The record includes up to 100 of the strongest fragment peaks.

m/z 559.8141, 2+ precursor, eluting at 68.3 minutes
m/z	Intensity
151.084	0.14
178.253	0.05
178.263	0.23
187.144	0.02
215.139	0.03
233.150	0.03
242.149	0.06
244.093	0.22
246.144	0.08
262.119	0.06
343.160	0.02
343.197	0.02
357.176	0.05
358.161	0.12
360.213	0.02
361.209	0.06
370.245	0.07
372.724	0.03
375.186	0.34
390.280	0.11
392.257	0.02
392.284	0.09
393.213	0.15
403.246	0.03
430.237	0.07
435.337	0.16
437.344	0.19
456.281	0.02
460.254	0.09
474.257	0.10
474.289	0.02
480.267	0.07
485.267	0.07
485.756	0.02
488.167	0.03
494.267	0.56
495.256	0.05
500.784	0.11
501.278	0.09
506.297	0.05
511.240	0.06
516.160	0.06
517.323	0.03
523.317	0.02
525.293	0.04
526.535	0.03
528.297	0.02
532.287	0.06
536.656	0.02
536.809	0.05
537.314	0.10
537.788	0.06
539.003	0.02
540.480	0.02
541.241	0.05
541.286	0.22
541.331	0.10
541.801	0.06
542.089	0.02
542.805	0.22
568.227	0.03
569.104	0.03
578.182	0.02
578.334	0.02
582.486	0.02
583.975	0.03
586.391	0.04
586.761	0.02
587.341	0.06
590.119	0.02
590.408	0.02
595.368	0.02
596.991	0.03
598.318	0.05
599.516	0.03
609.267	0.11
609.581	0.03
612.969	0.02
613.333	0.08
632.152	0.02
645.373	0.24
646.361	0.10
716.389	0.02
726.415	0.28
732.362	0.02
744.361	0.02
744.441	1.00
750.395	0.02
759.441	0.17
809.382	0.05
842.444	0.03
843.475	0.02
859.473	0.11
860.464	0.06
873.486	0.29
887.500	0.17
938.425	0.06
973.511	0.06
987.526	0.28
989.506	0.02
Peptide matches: {"RVFELVDQI": "confident"}
Molecular formula: C51H83N13O15; Monoisotopic mass: 1117.6132 Da; Mass error: +0.4 ppm; Share of listed intensity explained: 37%; Cleavages seen: 6 of 8; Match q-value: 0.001; Protein match: Tectonic-1 (TCTN1, Q2MV58); Protein positions: 138-146; Taxon: Homo sapiens; Order not fixed by the main ion series: R1-F3
Annotated peaks:
m/z 242.149: y2-H2O+
m/z 343.160: internal VDQ
m/z 357.176: y3-H2O+
m/z 358.161: y3-NH3+
m/z 372.724: b6++
m/z 375.186: y3+
m/z 403.246: b3+
m/z 430.237: b7++
m/z 474.257: y4+
m/z 485.267: b8-H2O++
m/z 485.756: b8-NH3++
m/z 494.267: b8++
m/z 532.287: b4+
m/z 587.341: y5+
m/z 645.373: b5+
m/z 716.389: y6+
m/z 744.441: b6+
m/z 842.444: b7-NH3+
m/z 859.473: b7+
m/z 987.526: b8+
Likely co-fragmented peptide: KLQDQIFNL (2+, m/z 559.81): y2+ 246.144, b3+ 370.245, y3+ 393.213, y4+ 506.297, b5+ 613.333, b6+ 726.415, b7+ 873.486

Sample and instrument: Source organism: Homo sapiens. Sample details: material: brain tumor tissue; clinical group: medulloblastoma; extract: HLA class I immunoprecipitation (W6/32). Enzyme field: none; sample not digested. Peptides were fragmented with CID and the spectra were recorded on Orbitrap Fusion Lumos.